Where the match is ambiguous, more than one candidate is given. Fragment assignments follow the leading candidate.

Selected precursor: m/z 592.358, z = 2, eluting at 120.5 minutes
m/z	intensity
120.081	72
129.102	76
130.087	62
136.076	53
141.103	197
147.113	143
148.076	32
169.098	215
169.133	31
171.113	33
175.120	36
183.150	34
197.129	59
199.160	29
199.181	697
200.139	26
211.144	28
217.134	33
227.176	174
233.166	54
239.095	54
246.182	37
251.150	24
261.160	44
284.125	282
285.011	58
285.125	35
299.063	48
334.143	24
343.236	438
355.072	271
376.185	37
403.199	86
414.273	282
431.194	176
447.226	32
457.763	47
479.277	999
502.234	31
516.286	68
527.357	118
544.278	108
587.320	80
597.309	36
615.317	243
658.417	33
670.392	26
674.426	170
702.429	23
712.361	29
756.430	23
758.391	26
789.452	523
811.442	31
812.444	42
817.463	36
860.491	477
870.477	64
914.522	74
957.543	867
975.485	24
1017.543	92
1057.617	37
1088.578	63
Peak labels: 147.113 [y1 +K] | 246.182 [y2 +V] | 343.236 [y3 +P] | 414.273 [y4 +A] | 527.357 [y5 +I] | 674.426 [y6 +F] | 789.452 [y7 +D] | 860.491 [y8 +A] | 957.543 [y9 +P] | 479.277 [y9^2] | 227.176 [b2 +LI] | 129.102 [y1-H2O] | 130.087 [y1-NH3] | 199.181 [a2] | 141.103 [int. PA-CO] | 169.098 [int. PA] | 169.133 [int. PV-CO] | 183.150 [int. IP-CO] | 197.129 [int. PV] | 211.144 [int. IP] | 233.166 [int. FI-CO] | 261.160 [int. FI] | 284.125 [int. PAD] | 334.143 [int. ADF] | 376.185 [int. DFI] | 431.194 [int. PADF] | 447.226 [int. ADFI] | 544.278 [int. PADFI] | 615.317 [int. PADFIA] | 120.081 [imm F]
Candidate: LIPADFIAPVK
ID confidence: near certain, 99%
Elemental formula: C58H94N12O14; Monoisotopic mass: 1182.7012 Da; Explained intensity: 80%; Source protein: Glucose-6-phosphate isomerase (gpi-1, Q7K707); Protein positions: 434-444; Protein's organism: Caenorhabditis elegans; Precursor neutral mass: 1182.701 Da

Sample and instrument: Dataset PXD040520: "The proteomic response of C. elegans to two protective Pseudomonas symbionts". Taxon: Caenorhabditis elegans. Conditions of this sample: material: whole body; genotype: wild type; treatment: Escherichia coli OP50 (control); time: 12 h post L4 (young adult); medium: peptone-free medium plates. Protein digestion was performed with trypsin. Instrument used: Orbitrap Fusion Lumos. Fragmentation used: HCD.